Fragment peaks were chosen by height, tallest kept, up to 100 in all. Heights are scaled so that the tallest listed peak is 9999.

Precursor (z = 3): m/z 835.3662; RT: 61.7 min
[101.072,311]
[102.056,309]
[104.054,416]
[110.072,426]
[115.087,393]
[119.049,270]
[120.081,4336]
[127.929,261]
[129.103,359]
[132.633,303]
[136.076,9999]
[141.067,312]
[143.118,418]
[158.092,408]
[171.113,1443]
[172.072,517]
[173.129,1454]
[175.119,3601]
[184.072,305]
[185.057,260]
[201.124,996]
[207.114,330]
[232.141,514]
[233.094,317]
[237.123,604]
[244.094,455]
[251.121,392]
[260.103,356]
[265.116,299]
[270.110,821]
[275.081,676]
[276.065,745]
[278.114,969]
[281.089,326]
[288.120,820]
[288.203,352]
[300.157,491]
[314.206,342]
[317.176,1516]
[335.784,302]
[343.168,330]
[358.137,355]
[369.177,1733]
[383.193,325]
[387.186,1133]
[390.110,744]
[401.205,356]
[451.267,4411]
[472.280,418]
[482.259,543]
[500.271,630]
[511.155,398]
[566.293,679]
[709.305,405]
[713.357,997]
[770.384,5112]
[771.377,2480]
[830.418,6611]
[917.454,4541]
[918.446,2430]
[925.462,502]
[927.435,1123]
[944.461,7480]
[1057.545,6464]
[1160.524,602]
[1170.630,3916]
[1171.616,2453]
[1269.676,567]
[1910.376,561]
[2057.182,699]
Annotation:
136.076	immonium Y
770.384	y6
917.454	y7
451.267	y3
120.081	immonium F
175.119	y1
713.357	y5
390.110	int(NC[Carbamidomethyl]D)
566.293	y4
1160.524	y9
158.092	y1-NH3
115.087	a2
358.137	int(NNE)
288.203	y2
102.056	immonium E
Suggested sequence: AAYNC[Carbamidomethyl]DITYGTNNEFGFDYLR
ID confidence: strong
Next best: none
Modified residues: carbamidomethylation on C5; Molecular formula: C111H154N28O37S; Precursor mass error: +0.7 ppm; Intensity explained: 38%; Bonds covered: 8 of 20; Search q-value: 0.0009; Neutral mass: 2503.077 Da; Order not shown by the fragments: A1-N12, N13-E14

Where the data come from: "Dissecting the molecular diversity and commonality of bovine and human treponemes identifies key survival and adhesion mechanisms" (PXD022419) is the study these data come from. The sample: organism: Treponema pedis; material: cell pellet. The enzyme used for digestion was trypsin. The instrument was Q Exactive.